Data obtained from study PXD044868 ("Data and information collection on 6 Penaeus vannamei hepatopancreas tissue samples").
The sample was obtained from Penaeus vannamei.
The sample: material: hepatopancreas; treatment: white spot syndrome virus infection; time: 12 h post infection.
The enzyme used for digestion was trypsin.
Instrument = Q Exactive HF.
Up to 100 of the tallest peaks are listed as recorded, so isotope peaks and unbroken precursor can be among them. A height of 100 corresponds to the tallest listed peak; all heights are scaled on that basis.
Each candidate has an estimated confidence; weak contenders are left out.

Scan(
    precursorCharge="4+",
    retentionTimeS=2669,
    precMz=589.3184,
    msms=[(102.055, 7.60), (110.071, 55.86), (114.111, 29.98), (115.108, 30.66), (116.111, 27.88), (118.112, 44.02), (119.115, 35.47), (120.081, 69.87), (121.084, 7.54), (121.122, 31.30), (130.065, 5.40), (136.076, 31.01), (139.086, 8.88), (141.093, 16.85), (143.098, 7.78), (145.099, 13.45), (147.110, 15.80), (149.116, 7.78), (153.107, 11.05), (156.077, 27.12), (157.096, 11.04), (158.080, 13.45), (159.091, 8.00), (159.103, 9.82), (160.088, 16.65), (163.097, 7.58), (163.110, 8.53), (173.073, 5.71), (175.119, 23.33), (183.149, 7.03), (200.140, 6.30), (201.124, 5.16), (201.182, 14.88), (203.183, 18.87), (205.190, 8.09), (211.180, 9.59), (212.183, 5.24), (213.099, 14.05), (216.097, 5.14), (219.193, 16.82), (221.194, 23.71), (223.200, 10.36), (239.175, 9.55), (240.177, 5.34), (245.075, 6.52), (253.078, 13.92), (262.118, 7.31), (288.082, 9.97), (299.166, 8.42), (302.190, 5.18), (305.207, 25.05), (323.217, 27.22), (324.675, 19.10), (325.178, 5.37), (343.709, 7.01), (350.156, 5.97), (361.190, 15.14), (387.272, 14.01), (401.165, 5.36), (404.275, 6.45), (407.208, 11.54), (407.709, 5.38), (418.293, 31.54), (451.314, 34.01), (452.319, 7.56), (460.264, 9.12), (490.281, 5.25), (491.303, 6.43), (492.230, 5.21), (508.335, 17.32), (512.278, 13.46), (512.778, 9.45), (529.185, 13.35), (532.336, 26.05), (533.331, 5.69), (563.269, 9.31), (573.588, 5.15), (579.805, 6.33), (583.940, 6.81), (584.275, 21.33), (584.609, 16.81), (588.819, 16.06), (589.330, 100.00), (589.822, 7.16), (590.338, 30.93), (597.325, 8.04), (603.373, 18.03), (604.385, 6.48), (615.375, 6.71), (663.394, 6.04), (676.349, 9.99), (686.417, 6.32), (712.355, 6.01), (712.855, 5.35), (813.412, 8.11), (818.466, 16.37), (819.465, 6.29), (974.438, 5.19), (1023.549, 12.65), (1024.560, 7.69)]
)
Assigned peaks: 110.07 = imm H, 118.11 = reporter, 119.12 = reporter, 418.29 = b1, 121.12 = reporter, 115.11 = reporter, 114.11 = reporter, 116.11 = reporter, 156.08 = y1, 532.34 = b2, 603.37 = b3, 818.47 = b5, 213.10 = y2, 512.28 = y10++, 1023.55 = y10, 407.21 = y8++, 676.35 = y7, 288.08 = int(GDD), 512.78 = y10++ iso1, 563.27 = y6, 813.41 = y8, 1024.56 = y10 iso1, 686.42 = b4-H2O, 819.47 = b5 iso1, 712.36 = y14++, 350.16 = y3, 407.71 = y8++ iso1, 401.17 = int(LGDD), 712.86 = y14++ iso1, 492.23 = y5
Best match: (itraq8)-INATNLGDDIPIHLAAAHGH
How sure: secure
Alternatives: nothing close
PTMs: an iTRAQ 8-plex tag on the N-terminus
Bond coverage: 13 of 19
Species: Penaeus vannamei
Residues the ladder does not order: T4-N5, G7-I10, P11-I12